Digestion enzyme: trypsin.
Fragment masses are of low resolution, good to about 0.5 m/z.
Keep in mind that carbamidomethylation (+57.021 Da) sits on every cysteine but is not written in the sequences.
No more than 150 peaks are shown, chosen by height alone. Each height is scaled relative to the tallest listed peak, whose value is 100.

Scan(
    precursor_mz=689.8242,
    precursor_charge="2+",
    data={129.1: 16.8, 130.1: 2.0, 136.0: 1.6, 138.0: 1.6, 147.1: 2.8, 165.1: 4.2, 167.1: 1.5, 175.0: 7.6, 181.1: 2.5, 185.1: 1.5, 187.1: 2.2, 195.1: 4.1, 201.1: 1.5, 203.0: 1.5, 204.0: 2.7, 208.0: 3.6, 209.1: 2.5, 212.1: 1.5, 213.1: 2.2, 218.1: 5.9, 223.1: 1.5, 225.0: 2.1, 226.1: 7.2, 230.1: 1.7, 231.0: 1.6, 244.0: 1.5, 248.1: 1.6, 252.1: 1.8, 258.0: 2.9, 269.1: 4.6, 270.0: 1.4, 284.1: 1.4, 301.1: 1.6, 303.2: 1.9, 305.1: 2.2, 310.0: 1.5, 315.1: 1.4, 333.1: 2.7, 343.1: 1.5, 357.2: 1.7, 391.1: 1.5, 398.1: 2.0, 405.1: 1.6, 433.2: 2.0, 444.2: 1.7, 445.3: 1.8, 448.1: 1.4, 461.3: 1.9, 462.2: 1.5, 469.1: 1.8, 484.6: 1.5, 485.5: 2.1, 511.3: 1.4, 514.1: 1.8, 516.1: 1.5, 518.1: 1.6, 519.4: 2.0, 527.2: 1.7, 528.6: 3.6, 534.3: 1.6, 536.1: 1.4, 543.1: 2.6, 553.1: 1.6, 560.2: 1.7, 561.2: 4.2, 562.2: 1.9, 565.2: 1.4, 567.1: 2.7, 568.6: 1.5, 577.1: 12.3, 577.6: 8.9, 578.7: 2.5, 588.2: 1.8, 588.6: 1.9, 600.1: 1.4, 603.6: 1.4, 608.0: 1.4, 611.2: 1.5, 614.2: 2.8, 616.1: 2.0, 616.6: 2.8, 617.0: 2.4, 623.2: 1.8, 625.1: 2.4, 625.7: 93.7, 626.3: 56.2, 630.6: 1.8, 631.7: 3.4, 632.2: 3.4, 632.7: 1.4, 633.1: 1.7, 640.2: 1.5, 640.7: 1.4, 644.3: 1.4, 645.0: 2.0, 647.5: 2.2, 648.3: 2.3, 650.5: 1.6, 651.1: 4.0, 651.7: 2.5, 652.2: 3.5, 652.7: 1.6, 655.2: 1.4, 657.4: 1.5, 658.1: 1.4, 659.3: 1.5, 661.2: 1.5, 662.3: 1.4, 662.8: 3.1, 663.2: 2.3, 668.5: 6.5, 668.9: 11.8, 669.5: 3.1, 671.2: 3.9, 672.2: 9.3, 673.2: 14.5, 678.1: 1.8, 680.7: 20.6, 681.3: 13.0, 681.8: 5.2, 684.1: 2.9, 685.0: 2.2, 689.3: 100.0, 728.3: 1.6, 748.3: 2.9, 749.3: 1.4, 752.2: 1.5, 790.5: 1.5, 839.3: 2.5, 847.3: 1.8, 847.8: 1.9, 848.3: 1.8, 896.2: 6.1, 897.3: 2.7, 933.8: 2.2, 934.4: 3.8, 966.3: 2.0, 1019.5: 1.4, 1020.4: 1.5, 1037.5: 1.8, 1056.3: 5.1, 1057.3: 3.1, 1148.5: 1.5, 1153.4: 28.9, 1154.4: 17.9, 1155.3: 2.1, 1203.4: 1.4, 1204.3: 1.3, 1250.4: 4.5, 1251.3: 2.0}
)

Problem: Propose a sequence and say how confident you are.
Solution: KPPCGSTPYSER
P(correct): 99%

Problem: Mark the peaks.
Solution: 175.0 y_1+ +R | 651.1 y_5+ | 839.3 y_7+ +ST | 896.2 y_8+ +G | 1056.3 y_9+ +C | 528.6 y_9++ | 1153.4 y_10+ +P | 577.1 y_10++ | 1250.4 y_11+ +P | 625.7 y_11++ | 226.1 b_2+ +KP | 208.0 b_2-H2O+ | 305.1 b_3-H2O+ | 680.7 prec-H2O++ | 897.3 y_8+ M+1 | 1154.4 y_10+ M+1 | 1251.3 y_11+ M+1

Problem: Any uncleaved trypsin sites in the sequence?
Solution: Zero.

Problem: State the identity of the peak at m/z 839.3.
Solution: That peak, m/z 839.3, is y_7+: the last 7 residues (STPYSER), charge 1+.

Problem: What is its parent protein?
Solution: Zinc finger protein 185 (ZNF185, O15231), residues 612 to 623.